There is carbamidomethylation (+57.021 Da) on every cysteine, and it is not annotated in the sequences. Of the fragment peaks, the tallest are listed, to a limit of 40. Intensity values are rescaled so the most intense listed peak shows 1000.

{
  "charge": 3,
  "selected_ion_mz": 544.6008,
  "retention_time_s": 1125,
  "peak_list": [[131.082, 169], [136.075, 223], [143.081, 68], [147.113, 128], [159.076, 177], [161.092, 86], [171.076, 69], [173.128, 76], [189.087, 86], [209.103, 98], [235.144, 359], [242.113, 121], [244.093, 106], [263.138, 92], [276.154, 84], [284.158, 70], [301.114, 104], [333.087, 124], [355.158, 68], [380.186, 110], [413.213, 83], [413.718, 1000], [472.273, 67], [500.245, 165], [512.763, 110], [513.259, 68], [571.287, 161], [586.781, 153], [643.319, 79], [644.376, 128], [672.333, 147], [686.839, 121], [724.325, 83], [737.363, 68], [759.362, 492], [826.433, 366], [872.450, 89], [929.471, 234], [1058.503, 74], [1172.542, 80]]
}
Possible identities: {"ASTSLNEGLSTASHEK": "firm, 99%"}
Modified residues: none; Formula: C66H110N20O28; Monoisotopic mass: 1630.7798 Da; Matched intensity: 51%; Cleavages seen: 14 of 15; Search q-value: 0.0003; Source protein: Very long-chain specific acyl-CoA dehydrogenase, mitochondrial (PSYICH_LOCUS4411, A0A9P0CMP5); Protein positions: 561-576; Precursor neutral mass: 1630.781 Da; Residues the ladder does not order: A1-S2
What each peak is:
  147.113 y1
  276.154 y2
  413.213 y3
  500.245 y4
  571.287 y5
  672.333 y6
  759.362 y7
  380.186 y7(2+)
  872.450 y8
  929.471 y9
  1058.503 y10
  1172.542 y11
  586.781 y11(2+)
  643.319 y12(2+)
  686.839 y13(2+)
  737.363 y14(2+)
  159.076 b2
  242.113 b3-H2O
  131.082 a2
  161.092 internal ST-CO
  171.076 internal ST-H2O
  189.087 internal ST
  244.093 internal NE
  301.114 internal NEG

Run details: Source species: Psylliodes chrysocephalus. Conditions of this sample: material: whole body, adult females (pool of 4). Proteolytic enzyme: trypsin. Acquisition details: instrument Q Exactive, fragmentation HCD.